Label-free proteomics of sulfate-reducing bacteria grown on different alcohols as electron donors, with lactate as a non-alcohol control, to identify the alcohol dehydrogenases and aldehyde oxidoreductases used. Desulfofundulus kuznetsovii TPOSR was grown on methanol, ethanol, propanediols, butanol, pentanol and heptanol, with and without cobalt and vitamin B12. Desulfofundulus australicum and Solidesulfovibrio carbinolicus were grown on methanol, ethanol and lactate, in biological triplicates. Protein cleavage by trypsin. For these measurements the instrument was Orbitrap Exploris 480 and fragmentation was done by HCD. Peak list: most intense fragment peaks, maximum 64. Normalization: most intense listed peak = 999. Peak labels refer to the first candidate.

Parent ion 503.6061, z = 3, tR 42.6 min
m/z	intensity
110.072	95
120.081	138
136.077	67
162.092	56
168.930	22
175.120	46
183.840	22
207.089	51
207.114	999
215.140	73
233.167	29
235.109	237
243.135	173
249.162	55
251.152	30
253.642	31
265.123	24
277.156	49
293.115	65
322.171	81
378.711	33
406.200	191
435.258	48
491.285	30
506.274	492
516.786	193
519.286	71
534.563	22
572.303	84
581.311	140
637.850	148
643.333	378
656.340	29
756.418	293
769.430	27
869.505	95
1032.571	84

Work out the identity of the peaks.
[(175.120, "y1"), (506.274, "y4"), (253.642, "y4^2+"), (643.333, "y5"), (322.171, "y5^2+"), (756.418, "y6"), (378.711, "y6^2+"), (869.505, "y7"), (435.258, "y7^2+"), (1032.571, "y8"), (516.786, "y8^2+"), (581.311, "y9^2+"), (637.850, "y10^2+"), (235.109, "b2"), (572.303, "y9-18^2+"), (207.114, "a2"), (215.140, "int LE-28"), (243.135, "int LE"), (249.162, "int YI-28"), (251.152, "int LH"), (277.156, "int YI"), (293.115, "int EY"), (406.200, "int LEY"), (519.286, "int LEYI"), (110.072, "imm. H"), (120.081, "imm. F"), (136.077, "imm. Y")]

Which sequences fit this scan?
* SFLEYILHPYAR - 99%

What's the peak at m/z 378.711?
m/z 378.711 is identified as y6^2+, representing the last 6 residues (LHPYAR), charge 2+.

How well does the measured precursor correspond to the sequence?
The theoretical value, m/z 503.6014, yields a relative error of +9.3 ppm.

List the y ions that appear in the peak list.
y1, y4, y5, y6, y7, y8, y9 and y10.

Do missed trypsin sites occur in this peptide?
No site was missed.